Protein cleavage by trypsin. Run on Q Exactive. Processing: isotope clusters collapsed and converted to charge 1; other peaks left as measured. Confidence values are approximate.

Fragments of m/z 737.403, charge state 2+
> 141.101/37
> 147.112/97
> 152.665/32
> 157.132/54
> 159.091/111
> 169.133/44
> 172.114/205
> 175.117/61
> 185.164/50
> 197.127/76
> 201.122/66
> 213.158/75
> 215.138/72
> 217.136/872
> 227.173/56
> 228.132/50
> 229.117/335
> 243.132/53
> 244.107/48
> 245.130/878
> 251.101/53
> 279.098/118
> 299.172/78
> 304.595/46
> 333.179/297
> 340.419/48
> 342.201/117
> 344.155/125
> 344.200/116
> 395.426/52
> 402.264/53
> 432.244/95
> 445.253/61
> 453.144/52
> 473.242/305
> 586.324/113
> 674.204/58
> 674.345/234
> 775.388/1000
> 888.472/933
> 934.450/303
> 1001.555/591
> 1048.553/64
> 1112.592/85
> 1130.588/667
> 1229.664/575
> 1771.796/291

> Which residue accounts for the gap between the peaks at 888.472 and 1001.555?
Measured gap 113.083 versus residue mass 113.084: a match to leucine or isoleucine (L/I).

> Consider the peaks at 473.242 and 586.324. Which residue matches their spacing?
Gap 113.082: leucine or isoleucine (L/I), residue mass 113.084.

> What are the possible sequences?
MLVELLTNQVGEK
ID confidence: near certain

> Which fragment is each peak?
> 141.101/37 [unassigned]
> 147.112/97 [y1]
> 152.665/32 [unassigned]
> 157.132/54 [unassigned]
> 159.091/111 [unassigned]
> 169.133/44 [unassigned]
> 172.114/205 [unassigned]
> 175.117/61 [unassigned]
> 185.164/50 [internal-LV-CO]
> 197.127/76 [internal-LT-H2O]
> 201.122/66 [internal-VE-CO]
> 213.158/75 [internal-LV]
> 215.138/72 [internal-LT]
> 217.136/872 [a2]
> 227.173/56 [internal-LL]
> 228.132/50 [internal-QV]
> 229.117/335 [internal-VE]
> 243.132/53 [internal-EL]
> 244.107/48 [unassigned]
> 245.130/878 [b2]
> 251.101/53 [unassigned]
> 279.098/118 [unassigned]
> 299.172/78 [unassigned]
> 304.595/46 [unassigned]
> 333.179/297 [y3]
> 340.419/48 [unassigned]
> 342.201/117 [internal-LVE]
> 344.155/125 [internal-TNQ]
> 344.200/116 [b3]
> 395.426/52 [unassigned]
> 402.264/53 [unassigned]
> 432.244/95 [y4]
> 445.253/61 [unassigned]
> 453.144/52 [unassigned]
> 473.242/305 [b4]
> 586.324/113 [b5]
> 674.204/58 [unassigned]
> 674.345/234 [y6]
> 775.388/1000 [y7]
> 888.472/933 [y8]
> 934.450/303 [unassigned]
> 1001.555/591 [y9]
> 1048.553/64 [unassigned]
> 1112.592/85 [y10-H2O]
> 1130.588/667 [y10]
> 1229.664/575 [y11]
> 1771.796/291 [unassigned]

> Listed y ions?
y1, y3, y4, y6, y7, y8, y9, y10 and y11.